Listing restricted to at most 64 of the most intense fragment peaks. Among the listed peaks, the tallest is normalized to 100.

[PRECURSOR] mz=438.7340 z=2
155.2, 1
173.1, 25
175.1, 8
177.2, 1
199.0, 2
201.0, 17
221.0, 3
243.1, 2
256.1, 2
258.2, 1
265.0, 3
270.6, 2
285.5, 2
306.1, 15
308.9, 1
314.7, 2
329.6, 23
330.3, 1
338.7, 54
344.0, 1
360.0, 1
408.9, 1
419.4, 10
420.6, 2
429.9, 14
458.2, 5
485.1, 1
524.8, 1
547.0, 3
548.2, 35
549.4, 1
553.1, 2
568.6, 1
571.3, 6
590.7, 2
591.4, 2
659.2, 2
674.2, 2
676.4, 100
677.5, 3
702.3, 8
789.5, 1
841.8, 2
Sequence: SLQELMR - 0.99
PTMs: none
Molecular formula: C36H65N11O12S
Calculated monoisotopic mass: 875.4535 Da
Error: -0.0 ppm
Intensity explained: 88%
Backbone bonds with an ion: 5 of 6
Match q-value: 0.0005
Taxon: Nephila pilipes
Observed mass: 875.453 Da
Cleavage: one end was not made by the enzyme
Order not fixed by the main ion series: S1-L2
Ion assignments: {"y1": 175.1, "y2": 306.1, "y3": 419.4, "y4": 548.2, "y5": 676.4, "y5^2": 338.7, "b2": 201.0, "b4": 458.2, "b5": 571.3, "b6": 702.3, "y5-18^2": 329.6, "a2": 173.1, "p-18^2": 429.9, "y3 M+1": 420.6, "y4 M+1": 549.4, "y5 M+1": 677.5}

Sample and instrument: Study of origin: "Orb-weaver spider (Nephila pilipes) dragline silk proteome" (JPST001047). Sample: Nephila pilipes. Recorded for this sample: material: dragline silk. Proteins were digested with trypsin. Instrument used: LTQ Orbitrap. Fragments were measured at unit resolution, so match them within 0.5 m/z.